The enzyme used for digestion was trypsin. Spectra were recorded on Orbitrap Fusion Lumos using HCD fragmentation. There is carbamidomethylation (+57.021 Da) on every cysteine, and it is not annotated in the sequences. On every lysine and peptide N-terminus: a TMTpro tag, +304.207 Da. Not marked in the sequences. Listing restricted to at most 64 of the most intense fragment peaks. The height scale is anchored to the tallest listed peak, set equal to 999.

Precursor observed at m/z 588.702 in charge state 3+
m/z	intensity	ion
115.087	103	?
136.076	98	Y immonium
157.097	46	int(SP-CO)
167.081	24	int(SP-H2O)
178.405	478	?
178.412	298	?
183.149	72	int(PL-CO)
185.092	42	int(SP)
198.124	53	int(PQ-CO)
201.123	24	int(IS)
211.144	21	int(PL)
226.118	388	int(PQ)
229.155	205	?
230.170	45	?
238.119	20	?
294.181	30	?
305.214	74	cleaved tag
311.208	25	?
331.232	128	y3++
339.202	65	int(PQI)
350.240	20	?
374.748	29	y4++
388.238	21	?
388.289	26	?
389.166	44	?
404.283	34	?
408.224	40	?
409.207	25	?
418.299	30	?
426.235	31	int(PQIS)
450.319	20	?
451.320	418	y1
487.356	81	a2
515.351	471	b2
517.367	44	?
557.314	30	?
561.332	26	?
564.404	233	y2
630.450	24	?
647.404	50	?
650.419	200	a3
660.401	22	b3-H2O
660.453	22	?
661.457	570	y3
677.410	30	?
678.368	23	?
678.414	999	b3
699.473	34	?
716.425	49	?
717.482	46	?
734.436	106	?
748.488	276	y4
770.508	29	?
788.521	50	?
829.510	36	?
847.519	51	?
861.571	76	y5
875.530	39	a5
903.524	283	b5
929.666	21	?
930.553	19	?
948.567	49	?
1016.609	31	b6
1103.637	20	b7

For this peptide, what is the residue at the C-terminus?
Lysine, symbol K.

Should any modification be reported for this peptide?
No, nothing to report.

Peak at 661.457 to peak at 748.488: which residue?
The interval measures 87.031 and matches serine (S), residue mass 87.032.

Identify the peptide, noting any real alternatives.
PLYPQISPLK
Certainty: 99%

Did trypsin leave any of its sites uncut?
Zero missed sites.

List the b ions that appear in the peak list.
b2, b3, b5, b6 and b7.